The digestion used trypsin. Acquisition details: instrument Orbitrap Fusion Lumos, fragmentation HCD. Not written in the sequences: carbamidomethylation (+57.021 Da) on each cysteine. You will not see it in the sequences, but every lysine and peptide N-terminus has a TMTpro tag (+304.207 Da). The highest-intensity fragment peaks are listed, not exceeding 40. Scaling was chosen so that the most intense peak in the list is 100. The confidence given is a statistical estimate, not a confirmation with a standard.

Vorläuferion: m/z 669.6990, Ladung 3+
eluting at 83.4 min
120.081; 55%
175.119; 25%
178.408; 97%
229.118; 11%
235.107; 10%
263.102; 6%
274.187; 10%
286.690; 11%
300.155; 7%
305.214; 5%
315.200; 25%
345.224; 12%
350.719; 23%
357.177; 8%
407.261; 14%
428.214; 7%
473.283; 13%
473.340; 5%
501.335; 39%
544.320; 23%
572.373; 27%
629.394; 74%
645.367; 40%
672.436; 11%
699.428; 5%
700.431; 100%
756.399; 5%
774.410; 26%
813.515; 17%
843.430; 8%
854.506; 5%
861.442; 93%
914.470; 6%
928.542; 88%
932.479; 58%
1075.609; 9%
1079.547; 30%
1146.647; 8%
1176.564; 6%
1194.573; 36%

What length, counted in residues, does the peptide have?
Number of residues: 17.

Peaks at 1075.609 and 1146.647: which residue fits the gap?
Here the gap is 71.038, a match for alanine (A) with its residue mass of 71.037.

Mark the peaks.
Imm-F 120.081, y1 175.119, int. LD 229.118, int. DF-CO 235.107, int. DF 263.102, y2 274.187, int. ALD 300.155, cleaved tag 305.214, y3 345.224, int. GALD 357.177, y4 473.283, a2 473.340, b2 501.335, y5 544.320, b3 572.373, b4 629.394, y6 645.367, a5 672.436, b5 700.431, y7-H2O 756.399, y7 774.410, b6 813.515, y8-H2O 843.430, y8 861.442, y9-H2O 914.470, b7 928.542, y9 932.479, b8 1075.609, y10 1079.547, b9 1146.647, y11-H2O 1176.564, y11 1194.573

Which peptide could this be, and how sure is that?
  PVAGALDFASETAQAVR (near certain)

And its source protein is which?
Intermembrane lipid transfer protein VPS13D (VPS13D, Q5THJ4), residues 4196 to 4212.

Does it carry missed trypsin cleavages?
Count: 0.

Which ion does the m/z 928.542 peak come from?
Peak m/z 928.542 -> b7: the first 7 residues (PVAGALD), charge 1+.

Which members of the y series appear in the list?
y1, y2, y3, y4, y5, y6, y7, y8, y9, y10 and y11.